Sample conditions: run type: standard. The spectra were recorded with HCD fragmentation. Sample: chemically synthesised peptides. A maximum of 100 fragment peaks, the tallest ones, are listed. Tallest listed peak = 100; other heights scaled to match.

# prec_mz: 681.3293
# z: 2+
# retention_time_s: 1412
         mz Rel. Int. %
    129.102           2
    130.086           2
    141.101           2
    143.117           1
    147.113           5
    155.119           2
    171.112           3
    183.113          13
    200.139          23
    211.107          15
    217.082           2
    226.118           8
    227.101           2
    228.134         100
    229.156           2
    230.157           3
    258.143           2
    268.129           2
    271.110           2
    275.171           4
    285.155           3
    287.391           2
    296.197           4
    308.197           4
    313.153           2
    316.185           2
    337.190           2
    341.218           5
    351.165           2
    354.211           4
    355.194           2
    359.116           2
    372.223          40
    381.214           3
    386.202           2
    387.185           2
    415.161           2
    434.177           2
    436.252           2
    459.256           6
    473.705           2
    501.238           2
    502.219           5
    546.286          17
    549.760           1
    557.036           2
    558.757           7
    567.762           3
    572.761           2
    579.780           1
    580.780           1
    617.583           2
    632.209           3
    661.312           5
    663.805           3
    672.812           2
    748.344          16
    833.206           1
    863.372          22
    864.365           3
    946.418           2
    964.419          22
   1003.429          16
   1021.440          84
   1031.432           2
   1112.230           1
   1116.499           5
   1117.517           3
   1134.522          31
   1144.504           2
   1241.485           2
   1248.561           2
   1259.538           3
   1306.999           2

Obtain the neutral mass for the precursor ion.
1360.644 Da = 2 × (m/z − 1.00728).

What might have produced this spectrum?
* LNIGTDSDSSPQK, secure, 99%

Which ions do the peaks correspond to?
- y1-H2O, 129.102
- y1-NH3, 130.086
- internal IG-CO, 143.117
- y1, 147.113
- internal IG, 171.112
- a2, 200.139
- b2-NH3, 211.107
- internal TD, 217.082
- internal PQ, 226.118
- b2, 228.134
- y2-NH3, 258.143
- y2, 275.171
- internal NIG, 285.155
- internal SPQ, 313.153
- b3, 341.218
- y3-H2O, 354.211
- y3-NH3, 355.194
- y3, 372.223
- b4-NH3, 381.214
- internal NIGT, 386.202
- internal IGTD, 387.185
- y4, 459.256
- y9-H2O++, 473.705
- y10-H2O++, 502.219
- y5, 546.286
- y11-H2O++, 558.757
- y11++, 567.762
- y6, 661.312
- p-NH3++, 672.812
- y7, 748.344
- y8, 863.372
- y9, 964.419
- y10-H2O, 1003.429
- y10, 1021.440
- y11, 1134.522
- y12, 1248.561